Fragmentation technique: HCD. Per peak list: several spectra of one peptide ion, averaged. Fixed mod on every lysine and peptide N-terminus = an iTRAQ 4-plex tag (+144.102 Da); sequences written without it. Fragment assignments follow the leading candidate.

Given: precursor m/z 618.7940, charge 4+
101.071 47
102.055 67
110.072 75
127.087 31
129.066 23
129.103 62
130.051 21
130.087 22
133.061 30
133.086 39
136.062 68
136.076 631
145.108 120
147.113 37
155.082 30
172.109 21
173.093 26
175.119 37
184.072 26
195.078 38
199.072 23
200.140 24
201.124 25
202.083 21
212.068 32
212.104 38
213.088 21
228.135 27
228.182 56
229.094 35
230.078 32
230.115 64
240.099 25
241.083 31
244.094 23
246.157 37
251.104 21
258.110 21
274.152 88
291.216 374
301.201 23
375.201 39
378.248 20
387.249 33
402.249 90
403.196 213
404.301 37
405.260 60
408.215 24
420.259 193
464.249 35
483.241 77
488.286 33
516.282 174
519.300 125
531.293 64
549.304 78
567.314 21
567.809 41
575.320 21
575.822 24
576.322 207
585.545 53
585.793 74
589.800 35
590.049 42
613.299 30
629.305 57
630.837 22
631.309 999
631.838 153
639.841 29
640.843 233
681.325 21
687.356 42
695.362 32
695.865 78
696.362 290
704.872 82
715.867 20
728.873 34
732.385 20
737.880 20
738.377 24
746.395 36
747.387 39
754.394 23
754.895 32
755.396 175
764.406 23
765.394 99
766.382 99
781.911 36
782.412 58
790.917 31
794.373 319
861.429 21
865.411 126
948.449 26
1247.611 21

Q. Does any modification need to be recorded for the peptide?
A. Yes, it bears phosphorylation on S12.

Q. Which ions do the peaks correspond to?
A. {"631.309": "b(4)", "136.076": "Imm-Y", "291.216": "y(1)", "794.373": "b(5)", "640.843": "y(8)-H3PO4²⁺", "403.196": "b(2)", "576.322": "y(7)-H3PO4²⁺", "420.259": "y(2)", "755.396": "y(10)-H3PO4²⁺", "516.282": "b(3)", "865.411": "b(6)", "519.300": "y(6)-H3PO4²⁺", "145.108": "tag ion", "765.394": "y(5)-H3PO4", "766.382": "a(5)", "402.249": "y(2)-H2O", "274.152": "b(1)", "704.872": "y(9)-H3PO4²⁺", "549.304": "y(3)", "102.055": "Imm-E", "531.293": "y(3)-H2O", "230.115": "int TQ", "101.071": "Imm-Q", "375.201": "a(2)", "212.104": "int TQ-H2O", "246.157": "a(1)", "387.249": "int NK", "488.286": "a(3)", "790.917": "y(11)-H3PO4²⁺", "155.082": "int AT-H2O", "613.299": "b(4)-H2O", "948.449": "b(7)-H2O", "173.093": "int AT", "240.099": "int QE-H2O", "244.094": "int EN", "681.325": "y(8)-NH3²⁺", "258.110": "int QE"}

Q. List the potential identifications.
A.
  EEIDYATQENKS(ph)FEEK	99%

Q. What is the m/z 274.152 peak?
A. That's b(1) at m/z 274.152, in other words the first residue (E), charge 1+.

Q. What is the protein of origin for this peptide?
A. Glideosome-associated protein 45 (GAP45, Q8I5I8), residues 78 to 93.